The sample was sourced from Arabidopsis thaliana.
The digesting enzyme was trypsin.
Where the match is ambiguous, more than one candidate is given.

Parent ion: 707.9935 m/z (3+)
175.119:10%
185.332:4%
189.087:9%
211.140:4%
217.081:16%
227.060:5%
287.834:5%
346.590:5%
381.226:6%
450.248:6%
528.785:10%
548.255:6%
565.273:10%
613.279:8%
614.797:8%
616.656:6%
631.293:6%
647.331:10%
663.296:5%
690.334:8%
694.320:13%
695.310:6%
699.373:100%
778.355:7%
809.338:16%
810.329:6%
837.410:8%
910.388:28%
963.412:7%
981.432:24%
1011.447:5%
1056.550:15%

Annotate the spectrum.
{"y1": 175.119, "y3": 450.248, "y4": 565.273, "y5": 694.320, "y6": 809.338, "y7": 910.388, "y8": 981.432, "b2": 217.081, "b6": 631.293, "b7": 778.355, "y4-NH3": 548.255, "y8-H2O": 963.412, "b6-H2O": 613.279, "a2": 189.087}

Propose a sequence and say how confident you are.
SELETAFYSLATDEDFQR (prob. 99%)